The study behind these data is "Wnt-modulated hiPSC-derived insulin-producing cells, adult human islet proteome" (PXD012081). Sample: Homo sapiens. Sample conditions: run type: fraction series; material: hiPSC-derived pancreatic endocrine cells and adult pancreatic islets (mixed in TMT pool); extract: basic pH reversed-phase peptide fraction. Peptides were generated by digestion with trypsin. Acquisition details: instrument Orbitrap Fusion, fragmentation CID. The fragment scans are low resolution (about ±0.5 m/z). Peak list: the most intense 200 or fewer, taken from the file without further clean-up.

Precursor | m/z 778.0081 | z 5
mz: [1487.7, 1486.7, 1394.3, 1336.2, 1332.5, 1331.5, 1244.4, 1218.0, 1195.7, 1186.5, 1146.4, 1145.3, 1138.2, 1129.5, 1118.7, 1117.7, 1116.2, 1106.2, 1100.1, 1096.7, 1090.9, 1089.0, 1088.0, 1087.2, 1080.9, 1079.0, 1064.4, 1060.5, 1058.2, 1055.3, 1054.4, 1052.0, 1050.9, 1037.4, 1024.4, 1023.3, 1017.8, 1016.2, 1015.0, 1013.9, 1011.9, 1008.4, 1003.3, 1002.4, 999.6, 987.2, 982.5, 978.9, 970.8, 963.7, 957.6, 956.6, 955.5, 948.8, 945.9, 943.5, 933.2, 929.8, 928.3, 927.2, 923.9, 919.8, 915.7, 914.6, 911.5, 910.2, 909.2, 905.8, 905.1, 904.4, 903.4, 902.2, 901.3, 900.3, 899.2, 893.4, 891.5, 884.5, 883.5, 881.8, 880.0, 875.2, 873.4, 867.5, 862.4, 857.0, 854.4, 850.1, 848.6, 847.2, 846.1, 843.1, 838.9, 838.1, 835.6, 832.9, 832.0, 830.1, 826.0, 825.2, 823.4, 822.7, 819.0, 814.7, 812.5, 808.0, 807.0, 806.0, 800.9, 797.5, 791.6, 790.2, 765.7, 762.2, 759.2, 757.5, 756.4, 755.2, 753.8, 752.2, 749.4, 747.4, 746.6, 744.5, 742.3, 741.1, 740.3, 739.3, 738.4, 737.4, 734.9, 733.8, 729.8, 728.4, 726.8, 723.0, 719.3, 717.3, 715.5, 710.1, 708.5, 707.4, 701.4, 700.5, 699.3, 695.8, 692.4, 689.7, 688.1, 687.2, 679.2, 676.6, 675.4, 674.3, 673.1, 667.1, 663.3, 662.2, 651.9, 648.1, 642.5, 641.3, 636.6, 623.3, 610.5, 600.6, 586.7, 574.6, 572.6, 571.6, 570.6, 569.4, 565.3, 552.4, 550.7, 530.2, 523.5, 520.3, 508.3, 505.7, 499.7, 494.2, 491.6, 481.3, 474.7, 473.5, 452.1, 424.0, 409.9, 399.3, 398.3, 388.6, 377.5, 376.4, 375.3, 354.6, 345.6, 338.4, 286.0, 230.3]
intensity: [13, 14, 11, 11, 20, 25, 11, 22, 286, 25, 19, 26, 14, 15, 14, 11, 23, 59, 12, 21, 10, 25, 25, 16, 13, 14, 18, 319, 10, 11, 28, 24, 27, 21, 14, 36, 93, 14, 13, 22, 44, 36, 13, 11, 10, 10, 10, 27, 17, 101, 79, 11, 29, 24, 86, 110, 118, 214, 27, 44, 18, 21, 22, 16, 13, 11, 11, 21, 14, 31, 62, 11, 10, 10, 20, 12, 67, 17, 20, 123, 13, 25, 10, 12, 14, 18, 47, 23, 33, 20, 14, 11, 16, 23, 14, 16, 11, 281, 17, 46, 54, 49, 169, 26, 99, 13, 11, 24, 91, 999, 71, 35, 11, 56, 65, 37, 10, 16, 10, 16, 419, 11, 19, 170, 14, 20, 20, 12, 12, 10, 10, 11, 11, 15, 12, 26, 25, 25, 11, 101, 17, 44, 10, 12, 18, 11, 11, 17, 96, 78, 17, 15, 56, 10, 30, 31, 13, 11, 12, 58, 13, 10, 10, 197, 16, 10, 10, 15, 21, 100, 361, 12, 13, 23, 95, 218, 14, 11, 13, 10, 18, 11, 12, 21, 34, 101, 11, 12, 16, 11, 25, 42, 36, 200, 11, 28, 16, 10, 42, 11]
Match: (+229.16)-FRLEAPDADELPK(+229.16)GEFDPGQDTYQHPPK(+229.16) with an M+1 precursor
ID confidence: doubtful
Next best: (+229.16)-FRLEAPDADELPK(+229.16)GEFDPGQDTYQ(+0.98)HPPK(+229.16), doubtful; (+229.16)-FRLEAPDADELPK(+229.16)GEFDPGQ(+0.98)DTYQHPPK(+229.16), doubtful
Fragment ions, taking the likeliest candidate:
| m/z | ion |
|---|---|
| 376.4 | y1+ |
| 473.5 | y2+ |
| 570.6 | y3+ |
| 707.4 | y4+ |
| 550.7 | y7++ |
| 800.9 | y17+++ |
| 530.2 | b7++ |
| 623.3 | b9++ |
| 710.1 | b15+++ |
| 797.5 | b17+++ |
| 929.8 | b21+++ |
| 963.7 | b22+++ |
| 1017.8 | b23+++ |
| 1060.5 | b24+++ |
| 943.5 | y21+++ or b6+ |
| 571.6 | y3+ 13C |
| 708.5 | y4+ 13C |